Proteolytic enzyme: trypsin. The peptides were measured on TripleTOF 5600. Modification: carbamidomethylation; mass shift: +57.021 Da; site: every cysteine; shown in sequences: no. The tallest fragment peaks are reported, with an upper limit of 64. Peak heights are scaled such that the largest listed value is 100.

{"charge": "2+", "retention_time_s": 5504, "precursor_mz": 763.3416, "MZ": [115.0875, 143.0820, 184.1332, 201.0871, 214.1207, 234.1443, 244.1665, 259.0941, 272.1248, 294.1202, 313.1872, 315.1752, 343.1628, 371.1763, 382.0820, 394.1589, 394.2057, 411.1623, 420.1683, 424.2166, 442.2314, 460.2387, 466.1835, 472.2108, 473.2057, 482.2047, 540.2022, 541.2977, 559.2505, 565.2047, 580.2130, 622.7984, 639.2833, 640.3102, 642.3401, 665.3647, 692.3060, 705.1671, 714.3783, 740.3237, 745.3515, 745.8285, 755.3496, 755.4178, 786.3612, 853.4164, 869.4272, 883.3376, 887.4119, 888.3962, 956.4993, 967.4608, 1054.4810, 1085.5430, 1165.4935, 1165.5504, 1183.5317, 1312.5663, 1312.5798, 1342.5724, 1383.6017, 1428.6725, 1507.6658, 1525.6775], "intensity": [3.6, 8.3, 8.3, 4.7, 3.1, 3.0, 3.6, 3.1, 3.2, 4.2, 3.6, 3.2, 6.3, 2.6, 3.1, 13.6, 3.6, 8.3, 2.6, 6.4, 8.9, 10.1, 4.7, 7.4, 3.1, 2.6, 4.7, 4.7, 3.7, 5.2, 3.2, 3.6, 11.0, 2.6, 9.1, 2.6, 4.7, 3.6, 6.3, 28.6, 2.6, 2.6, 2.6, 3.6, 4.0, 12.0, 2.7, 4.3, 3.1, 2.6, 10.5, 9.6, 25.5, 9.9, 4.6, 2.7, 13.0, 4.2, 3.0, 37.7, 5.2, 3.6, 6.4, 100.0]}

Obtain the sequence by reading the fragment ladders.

A precursor at m/z 763.3416 with charge 2+ means a neutral mass of 1524.669 Da.

With water plus a proton (19.018) as the starting point, the y ladder from the C-terminus reads:
y2 244.1665: +225.1487 = a gap, perhaps K + P
y3 411.1623: +166.9958 = S(+79.97)
y4 540.2022: +129.0399 = E
y5 639.2833: +99.0811 = V
y6 740.3237: +101.0404 = T
y7 853.4164: +113.0927 = L/I
y8 967.4608: +114.0444 = N
y9 1054.4810: +87.0202 = S
y10 1183.5317: +129.0507 = E
y11 1312.5663: +129.0346 = E
y12 1383.6017: +71.0354 = A
From the last y ion to the whole peptide (MH+): 142.07 = tentatively A + A

b ladder as read from the N-terminus, with a proton (1.007) as the base:
b2 143.0820: +142.0747 = tentatively A + A
b3 214.1207: +71.0387 = A
b4 343.1628: +129.0421 = E
b5 472.2108: +129.0480 = E
b 786.3612: +314.1504 = a gap, perhaps Q + W
b 887.4119: +101.0507 = T

Partial sequence: [142.0747 Da]AEESNLTVES[Phospho][225.1487 Da]. I and L are not distinguished.

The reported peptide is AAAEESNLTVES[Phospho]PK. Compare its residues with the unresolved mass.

142.0747 Da is AA, whose residues add up to 142.074.
225.1487 Da is PK, whose residues add up to 225.148.
Peptide mass: 1524.671 Da (calculated).

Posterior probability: 0.99
Matched peaks:
a2: 115.0875
b2: 143.0820
internal AE: 201.0871
b3: 214.1207
y2: 244.1665
internal EE: 259.0941
internal AAE: 272.1248
y3-H3PO4: 313.1872
b4: 343.1628
y3: 411.1623
y4-H3PO4: 442.2314
b5: 472.2108
y4: 540.2022
y5-H3PO4: 541.2977
y5: 639.2833
y6-H3PO4: 642.3401
y12++: 692.3060
y6: 740.3237
y7-H3PO4: 755.4178
b8: 786.3612
y7: 853.4164
b9: 887.4119
y9-H3PO4: 956.4993
y8: 967.4608
y9: 1054.4810
y10-H3PO4: 1085.5430
y10-H2O: 1165.4935
y10: 1183.5317
y11: 1312.5663
y12: 1383.6017
prec: 1525.6775